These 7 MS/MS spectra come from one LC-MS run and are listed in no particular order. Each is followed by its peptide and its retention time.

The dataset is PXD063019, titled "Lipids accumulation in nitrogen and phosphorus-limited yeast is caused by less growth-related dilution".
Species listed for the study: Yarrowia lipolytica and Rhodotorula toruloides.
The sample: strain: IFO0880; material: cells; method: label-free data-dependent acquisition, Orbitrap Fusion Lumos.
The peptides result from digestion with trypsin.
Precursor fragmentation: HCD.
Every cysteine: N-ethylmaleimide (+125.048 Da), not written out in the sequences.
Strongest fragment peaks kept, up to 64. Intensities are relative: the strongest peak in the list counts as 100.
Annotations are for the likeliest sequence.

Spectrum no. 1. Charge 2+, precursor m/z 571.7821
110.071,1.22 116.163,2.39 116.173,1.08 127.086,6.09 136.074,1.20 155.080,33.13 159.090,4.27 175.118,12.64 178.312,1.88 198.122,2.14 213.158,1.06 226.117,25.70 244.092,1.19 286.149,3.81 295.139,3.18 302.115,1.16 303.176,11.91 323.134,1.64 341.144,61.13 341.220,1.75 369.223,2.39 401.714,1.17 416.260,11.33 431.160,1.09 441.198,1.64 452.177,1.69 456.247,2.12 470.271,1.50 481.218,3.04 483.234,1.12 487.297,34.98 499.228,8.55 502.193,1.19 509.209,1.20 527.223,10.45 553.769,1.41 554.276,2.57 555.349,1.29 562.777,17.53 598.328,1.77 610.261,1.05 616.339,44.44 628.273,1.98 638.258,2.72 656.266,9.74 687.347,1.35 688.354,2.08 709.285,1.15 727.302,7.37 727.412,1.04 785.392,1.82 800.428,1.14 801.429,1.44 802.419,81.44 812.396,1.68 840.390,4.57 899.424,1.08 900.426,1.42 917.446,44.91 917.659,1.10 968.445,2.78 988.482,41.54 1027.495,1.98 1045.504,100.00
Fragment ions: y(1) +R = 175.118, y(2) +Q = 303.176, y(3) +I = 416.260, y(4) +A = 487.297, y(5) +E = 616.339, y(6) +W = 802.419, y(6)++ = 401.714, y(7) +D = 917.446, y(8) +A = 988.482, y(9) +G = 1045.504, b(2) +PG = 155.080, b(3) +A = 226.117, b(4) +D = 341.144, b(5) +W = 527.223, b(6) +E = 656.266, b(7) +A = 727.302, b(8) +I = 840.390, b(9) +Q = 968.445, y(2)-NH3 = 286.149, y(4)-NH3 = 470.271, y(5)-H2O = 598.328, y(6)-NH3 = 785.392, y(7)-NH3 = 900.426, y(9)-H2O = 1027.495, b(4)-H2O = 323.134, b(5)-H2O = 509.209, b(6)-H2O = 638.258, b(7)-H2O = 709.285, a(2) = 127.086, a(3) = 198.122, a(5) = 499.228, a(6) = 628.273, a(8) = 812.396, parent-H2O++ = 562.777, int(GAD) = 244.092, int(DW) = 302.115, int(ADWE) = 502.193, immonium W = 159.090
Assignment: PGADWEAIQR
Estimated confidence: 0.99
Not ruled out: -
Retention time: 42.7 min

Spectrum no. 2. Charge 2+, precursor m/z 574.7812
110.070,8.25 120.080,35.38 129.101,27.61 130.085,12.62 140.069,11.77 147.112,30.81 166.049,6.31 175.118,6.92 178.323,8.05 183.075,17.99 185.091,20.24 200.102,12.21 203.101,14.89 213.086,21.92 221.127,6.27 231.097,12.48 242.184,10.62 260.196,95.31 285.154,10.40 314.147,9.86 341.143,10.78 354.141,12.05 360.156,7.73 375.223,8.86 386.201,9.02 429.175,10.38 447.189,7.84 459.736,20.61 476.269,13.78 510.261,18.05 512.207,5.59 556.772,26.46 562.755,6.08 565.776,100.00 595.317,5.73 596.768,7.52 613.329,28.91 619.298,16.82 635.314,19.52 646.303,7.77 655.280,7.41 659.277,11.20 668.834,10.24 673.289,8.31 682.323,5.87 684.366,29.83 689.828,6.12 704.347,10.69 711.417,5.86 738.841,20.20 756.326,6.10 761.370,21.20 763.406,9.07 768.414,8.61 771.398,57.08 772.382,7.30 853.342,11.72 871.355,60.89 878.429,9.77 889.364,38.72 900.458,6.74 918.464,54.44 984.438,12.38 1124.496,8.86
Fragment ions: y(1) +K = 147.112, y(2) +L = 260.196, y(3) +D = 375.223, y(4) +T = 476.269, y(5) +H = 613.329, y(6) +A = 684.366, y(7) +S = 771.398, y(7)++ = 386.201, y(8) +F = 918.464, y(8)++ = 459.736, y(9)++ +T = 510.261, b(2) +ET = 231.097, b(6) = 673.289, b(8) +TD = 889.364, y(1)-H2O = 129.101, y(1)-NH3 = 130.085, y(2)-H2O = 242.184, y(5)-H2O = 595.317, y(8)-H2O = 900.458, b(2)-H2O = 213.086, b(3)-H2O = 360.156, b(4)-H2O = 447.189, b(6)-H2O = 655.280, b(7)-H2O = 756.326, b(8)-H2O = 871.355, b(9)-H2O = 984.438, a(2) = 203.101, parent-H2O++ = 565.776, int(HTD) = 354.141, immonium H = 110.070, immonium F = 120.080
Assignment: ETFSAHTDLK
Estimated confidence: 0.99
Not ruled out: -
Retention time: 44.7 min

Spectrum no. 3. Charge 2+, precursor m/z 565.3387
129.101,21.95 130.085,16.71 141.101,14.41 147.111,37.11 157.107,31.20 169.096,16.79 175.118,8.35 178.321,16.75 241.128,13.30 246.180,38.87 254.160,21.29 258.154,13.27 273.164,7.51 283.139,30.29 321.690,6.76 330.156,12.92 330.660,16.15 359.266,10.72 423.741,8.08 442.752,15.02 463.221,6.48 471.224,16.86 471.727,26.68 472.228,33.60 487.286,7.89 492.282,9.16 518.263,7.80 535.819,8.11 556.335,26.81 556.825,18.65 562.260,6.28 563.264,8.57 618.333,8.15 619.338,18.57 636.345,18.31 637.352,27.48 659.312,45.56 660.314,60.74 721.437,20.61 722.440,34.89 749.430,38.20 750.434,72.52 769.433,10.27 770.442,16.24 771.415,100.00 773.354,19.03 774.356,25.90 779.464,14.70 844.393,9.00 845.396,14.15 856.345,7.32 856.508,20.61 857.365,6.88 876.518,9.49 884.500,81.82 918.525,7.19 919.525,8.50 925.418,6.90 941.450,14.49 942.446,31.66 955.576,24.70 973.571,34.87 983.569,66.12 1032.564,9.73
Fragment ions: y(1) +K = 147.111, y(2) +V = 246.180, y(3) +I = 359.266, y(7) = 779.464, y(8) +P = 876.518, y(9) +P = 973.571, y(9)++ = 487.286, b(2) +RP = 254.160, b(5)++ +PPP = 273.164, b(6)++ +P = 321.690, b(7) +E = 771.415, b(8) +I = 884.500, b(8)++ = 442.752, b(9) +V = 983.569, b(9)++ = 492.282, y(1)-H2O = 129.101, y(1)-NH3 = 130.085, a(8) = 856.508, a(9) = 955.576, parent-H2O++ = 556.335, parent-NH3++ = 556.825, int(PPPPE) = 518.263
Assignment: RPPPPPEIVK
Estimated confidence: 0.99
Not ruled out: -
Retention time: 30.7 min

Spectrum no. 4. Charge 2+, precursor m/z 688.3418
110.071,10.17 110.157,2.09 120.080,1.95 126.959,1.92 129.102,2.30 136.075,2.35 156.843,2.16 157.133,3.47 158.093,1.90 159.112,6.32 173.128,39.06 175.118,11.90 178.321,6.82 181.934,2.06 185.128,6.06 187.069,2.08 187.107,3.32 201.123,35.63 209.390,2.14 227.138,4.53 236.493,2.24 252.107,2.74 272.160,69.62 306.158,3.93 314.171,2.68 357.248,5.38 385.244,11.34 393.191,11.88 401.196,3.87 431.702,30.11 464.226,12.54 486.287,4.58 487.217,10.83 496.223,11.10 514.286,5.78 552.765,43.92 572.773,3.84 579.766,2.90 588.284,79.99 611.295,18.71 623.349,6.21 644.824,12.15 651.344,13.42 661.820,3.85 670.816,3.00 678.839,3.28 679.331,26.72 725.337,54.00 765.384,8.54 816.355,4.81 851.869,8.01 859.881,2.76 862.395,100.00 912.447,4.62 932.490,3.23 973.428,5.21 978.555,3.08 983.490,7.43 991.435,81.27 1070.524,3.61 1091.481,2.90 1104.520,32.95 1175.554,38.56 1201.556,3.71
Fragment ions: y(1) +R = 175.118, y(2) +M = 306.158, y(3) +S = 393.191, y(4) +A = 464.226, y(5) +F = 611.295, y(6) +N = 725.337, y(7) +H = 862.395, y(7)++ = 431.702, y(8) +E = 991.435, y(8)++ = 496.223, y(9) +L = 1104.520, y(9)++ = 552.765, y(10) +A = 1175.554, y(10)++ = 588.284, y(11)++ +L = 644.824, b(2) +SL = 201.123, b(3) +A = 272.160, b(4) +L = 385.244, b(5) +E = 514.286, b(6) +H = 651.344, b(7) +N = 765.384, b(8) +F = 912.447, b(9) +A = 983.490, b(10) +S = 1070.524, b(11) +M = 1201.556, y(1)-NH3 = 158.093, y(8)-H2O = 973.428, y(8)-H2O++ = 487.217, y(10)-NH3++ = 579.766, a(2) = 173.128, a(4) = 357.248, a(5) = 486.287, a(6) = 623.349, parent-H2O++ = 679.331, int(LA-CO) = 157.133, int(LA) = 185.128, int(HN) = 252.107, int(ALE) = 314.171, immonium H = 110.071, immonium F = 120.080
Assignment: SLALEHNFASMR
Estimated confidence: 0.99
Not ruled out: -
Retention time: 49.9 min

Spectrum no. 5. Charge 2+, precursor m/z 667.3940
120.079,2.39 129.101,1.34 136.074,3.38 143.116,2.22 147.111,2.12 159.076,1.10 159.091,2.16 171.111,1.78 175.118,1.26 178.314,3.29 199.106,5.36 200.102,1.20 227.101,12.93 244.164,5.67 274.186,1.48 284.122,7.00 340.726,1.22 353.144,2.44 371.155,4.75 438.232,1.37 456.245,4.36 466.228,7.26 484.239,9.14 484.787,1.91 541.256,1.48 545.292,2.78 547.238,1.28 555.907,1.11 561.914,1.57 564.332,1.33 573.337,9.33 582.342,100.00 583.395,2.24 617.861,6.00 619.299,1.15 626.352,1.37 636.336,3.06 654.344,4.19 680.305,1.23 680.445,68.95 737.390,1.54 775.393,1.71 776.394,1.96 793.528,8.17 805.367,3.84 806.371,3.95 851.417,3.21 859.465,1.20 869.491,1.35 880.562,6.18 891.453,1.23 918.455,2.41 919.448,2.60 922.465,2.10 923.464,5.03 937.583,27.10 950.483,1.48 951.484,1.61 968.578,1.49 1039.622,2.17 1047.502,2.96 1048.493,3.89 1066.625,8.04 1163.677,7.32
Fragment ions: y(1) +R = 175.118, y(2) +V = 274.186, y(5) +PLV = 583.395, y(6) +P = 680.445, y(6)++ = 340.726, y(7) +L = 793.528, y(8) +S = 880.562, y(9) +G = 937.583, y(10) +E = 1066.625, y(11) +P = 1163.677, y(11)++ = 582.342, y(12)++ +A = 617.861, b(2) +VA = 171.111, b(6) = 541.256, b(7) +L = 654.344, y(11)-H2O++ = 573.337, b(7)-H2O = 636.336, a(2) = 143.116, a(7) = 626.352, int(PE-CO) = 199.106, int(PE) = 227.101, int(PEG) = 284.122, int(PEGS) = 371.155, int(PEGSL) = 484.239
Assignment: VAPEGSLPPLVVR
Estimated confidence: 0.99
Not ruled out: -
Retention time: 65.0 min

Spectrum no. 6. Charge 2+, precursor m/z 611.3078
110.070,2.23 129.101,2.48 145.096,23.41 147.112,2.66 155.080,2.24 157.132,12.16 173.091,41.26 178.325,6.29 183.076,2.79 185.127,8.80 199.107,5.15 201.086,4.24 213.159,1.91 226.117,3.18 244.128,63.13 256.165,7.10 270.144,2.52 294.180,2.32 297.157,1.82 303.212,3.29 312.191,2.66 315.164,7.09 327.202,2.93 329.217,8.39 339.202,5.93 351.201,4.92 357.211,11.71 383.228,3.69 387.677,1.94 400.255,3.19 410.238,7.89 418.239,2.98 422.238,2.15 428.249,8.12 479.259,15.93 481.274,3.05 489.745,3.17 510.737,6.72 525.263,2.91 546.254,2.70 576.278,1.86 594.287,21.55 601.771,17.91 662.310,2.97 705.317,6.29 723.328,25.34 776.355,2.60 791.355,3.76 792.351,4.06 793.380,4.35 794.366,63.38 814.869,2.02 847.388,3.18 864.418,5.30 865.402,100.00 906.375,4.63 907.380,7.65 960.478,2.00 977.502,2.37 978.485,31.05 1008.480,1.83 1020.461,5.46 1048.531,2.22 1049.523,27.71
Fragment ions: y(1) +K = 147.112, y(2) +F = 294.180, y(3) +G = 351.201, y(4) +A = 422.238, y(5) +G = 479.259, y(6) +N[Deamidated] = 594.287, y(7) +E = 723.328, y(8) +A = 794.366, y(9) +A = 865.402, y(10) +L = 978.485, y(10)++ = 489.745, y(11) +A = 1049.523, y(11)++ = 525.263, b(2) +TA = 173.091, b(3) +A = 244.128, b(4) +L = 357.211, b(5) +A = 428.249, y(1)-H2O = 129.101, y(7)-H2O = 705.317, y(8)-H2O = 776.355, y(9)-H2O = 847.388, y(10)-H2O = 960.478, b(2)-H2O = 155.080, b(3)-H2O = 226.117, b(4)-H2O = 339.202, b(5)-H2O = 410.238, b(6)-H2O = 481.274, a(2) = 145.096, a(4) = 329.217, a(5) = 400.255, int(AL-CO) = 157.132, int(AE-H2O) = 183.076, int(AL) = 185.127, int(AE) = 201.086, int(AAL) = 256.165, int(AALA) = 327.202
Assignment: TAALAAEN[Deamidated]GAGFK
Estimated confidence: 0.99
Not ruled out: -
Retention time: 39.0 min

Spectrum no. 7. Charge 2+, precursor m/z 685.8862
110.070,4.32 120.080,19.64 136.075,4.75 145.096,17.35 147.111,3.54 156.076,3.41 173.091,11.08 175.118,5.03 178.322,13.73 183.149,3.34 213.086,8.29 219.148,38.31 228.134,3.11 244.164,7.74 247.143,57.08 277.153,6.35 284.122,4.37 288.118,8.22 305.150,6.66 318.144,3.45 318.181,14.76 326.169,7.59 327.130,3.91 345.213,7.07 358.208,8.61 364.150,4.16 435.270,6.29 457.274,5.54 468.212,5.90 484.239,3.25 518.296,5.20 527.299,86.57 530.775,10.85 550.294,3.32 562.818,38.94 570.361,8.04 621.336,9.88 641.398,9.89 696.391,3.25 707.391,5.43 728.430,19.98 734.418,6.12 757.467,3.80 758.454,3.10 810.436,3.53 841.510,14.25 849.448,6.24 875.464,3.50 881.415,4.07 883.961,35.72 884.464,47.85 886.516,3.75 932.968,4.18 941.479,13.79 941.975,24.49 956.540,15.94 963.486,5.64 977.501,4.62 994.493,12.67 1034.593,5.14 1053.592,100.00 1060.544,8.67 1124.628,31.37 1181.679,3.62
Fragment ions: y(1) +K = 147.111, y(2) +P = 244.164, y(3) +N = 358.208, y(4) +V = 457.274, y(5) +L = 570.361, y(6) +A = 641.398, y(7) +S = 728.430, y(8) +L = 841.510, y(9) +D = 956.540, y(10) +P = 1053.592, y(10)++ = 527.299, y(11) +A = 1124.628, y(11)++ = 562.818, b(2) +VF = 247.143, b(3) +A = 318.181, y(10)-H2O++ = 518.296, a(2) = 219.148, int(PD) = 213.086, int(APD) = 284.122, int(PDL) = 326.169, int(PDLSA) = 484.239, immonium F = 120.080
Assignment: VFAPDLSALVNPK
Estimated confidence: 0.99
Not ruled out: -
Retention time: 79.8 min